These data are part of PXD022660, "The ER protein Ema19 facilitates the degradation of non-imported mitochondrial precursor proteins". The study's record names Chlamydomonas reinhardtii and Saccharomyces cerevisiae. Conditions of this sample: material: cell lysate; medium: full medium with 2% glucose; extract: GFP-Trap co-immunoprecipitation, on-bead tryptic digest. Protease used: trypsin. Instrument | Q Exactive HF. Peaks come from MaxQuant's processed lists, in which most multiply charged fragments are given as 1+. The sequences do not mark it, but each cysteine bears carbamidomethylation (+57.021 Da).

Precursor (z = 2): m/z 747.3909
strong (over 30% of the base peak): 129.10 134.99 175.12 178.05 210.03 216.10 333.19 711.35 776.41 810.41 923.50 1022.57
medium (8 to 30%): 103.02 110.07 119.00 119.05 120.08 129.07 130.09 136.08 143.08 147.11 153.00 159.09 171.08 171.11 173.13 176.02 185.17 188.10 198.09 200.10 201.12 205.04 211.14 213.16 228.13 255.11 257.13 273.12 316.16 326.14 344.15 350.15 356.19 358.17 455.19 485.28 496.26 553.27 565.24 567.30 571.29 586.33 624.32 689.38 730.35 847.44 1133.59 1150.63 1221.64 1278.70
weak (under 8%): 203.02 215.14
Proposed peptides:
1. NTGAQVIVSGAYWK (confidence 99%)
Elemental formula: C68H104N18O20 | Calculated monoisotopic mass: 1492.7674 Da | Mass error: -0.1 ppm | Intensity explained: 63% | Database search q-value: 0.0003 | Protein: Catabolic L-serine/threonine dehydratase (CHA1, P25379) | Location: 103-116 | Protein's organism: Saccharomyces cerevisiae | Neutral mass: 1492.767 Da
Matched peaks: 147.11 [y1] | 333.19 [y2] | 496.26 [y3] | 567.30 [y4] | 624.32 [y5] | 711.35 [y6] | 810.41 [y7] | 923.50 [y8] | 1022.57 [y9] | 1150.63 [y10] | 1278.70 [y12] | 216.10 [b2] | 273.12 [b3] | 344.15 [b4] | 571.29 [b6] | 129.10 [y1-H2O] | 130.09 [y1-NH3] | 316.16 [y2-NH3] | 1133.59 [y10-NH3] | 198.09 [b2-H2O] | 255.11 [b3-H2O] | 326.14 [b4-H2O] | 455.19 [b5-NH3] | 553.27 [b6-H2O] | 188.10 [a2] | 129.07 [int. GA] | 185.17 [int. VI-CO] | 200.10 [int. AQ] | 213.16 [int. VI] | 228.13 [int. QV] | 257.13 [int. GAQ] | 350.15 [int. YW] | 356.19 [int. GAQV] | 358.17 [int. TGAQ] | 136.08 [immonium Y] | 159.09 [immonium W]